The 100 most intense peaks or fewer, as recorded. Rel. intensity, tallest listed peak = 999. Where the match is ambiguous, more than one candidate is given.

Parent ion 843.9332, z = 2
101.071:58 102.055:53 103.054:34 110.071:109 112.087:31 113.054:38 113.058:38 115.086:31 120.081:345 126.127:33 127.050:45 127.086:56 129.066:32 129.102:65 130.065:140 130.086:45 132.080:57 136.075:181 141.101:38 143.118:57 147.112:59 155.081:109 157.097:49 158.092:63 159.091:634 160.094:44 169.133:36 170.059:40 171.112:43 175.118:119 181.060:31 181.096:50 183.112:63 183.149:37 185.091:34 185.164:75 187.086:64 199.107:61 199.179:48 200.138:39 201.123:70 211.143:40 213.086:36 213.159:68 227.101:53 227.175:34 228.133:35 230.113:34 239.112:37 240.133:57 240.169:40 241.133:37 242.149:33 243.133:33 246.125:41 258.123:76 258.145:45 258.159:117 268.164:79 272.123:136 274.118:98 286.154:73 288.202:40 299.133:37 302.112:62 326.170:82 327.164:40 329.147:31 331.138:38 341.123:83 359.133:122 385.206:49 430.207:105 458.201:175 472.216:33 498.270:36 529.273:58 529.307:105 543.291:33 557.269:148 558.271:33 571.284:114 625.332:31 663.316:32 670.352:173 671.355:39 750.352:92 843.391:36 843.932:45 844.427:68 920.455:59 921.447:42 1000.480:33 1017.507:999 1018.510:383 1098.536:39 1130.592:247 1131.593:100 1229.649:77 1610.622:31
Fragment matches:
- 175.118: y1
- 663.316: y6
- 750.352: y7
- 920.455: y9
- 1017.507: y10
- 1130.592: y11
- 1229.649: y12
- 157.097: b2
- 272.123: b3
- 458.201: b4
- 557.269: b5
- 670.352: b6
- 158.092: y1-NH3
- 1000.480: y10-NH3
- 129.102: a2
- 430.207: a4
- 529.273: a5
- 843.932: parent 2+
- 240.133: int. GIS-H2O
- 258.145: int. GIS
- 268.164: int. LPG
- 331.138: int. GSW
- 359.133: int. GDW
- 112.087: imm R-NH3
- 159.091: imm W
- 160.094: imm W isotope
- 558.271: b5 isotope
- 671.355: b6 isotope
- 844.427: parent 2+ isotope
- 1018.510: y10 isotope
- 1131.593: y11 isotope
Rank 1: VGDWVLPGISSAGSWR
Chance of being right: 99%
Modified residues: none
Chemical formula: C77H115N21O22
Mass error: -0.4 ppm
Explained intensity: 52%
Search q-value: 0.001
Neutral mass: 1685.852 Da
Residues whose order the peaks leave open: V1-G2, G8-I9, S11-W15

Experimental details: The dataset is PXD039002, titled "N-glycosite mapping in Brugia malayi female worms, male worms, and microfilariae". Taxonomy: Brugia malayi. The sample: material: microfilariae; time: microfilariae; treatment: PNGase F deglycosylation in 18O water; extract: total tryptic peptides (no enrichment). Digest: trypsin. The peptide ions were fragmented by HCD; the mass spectrometer was Q Exactive.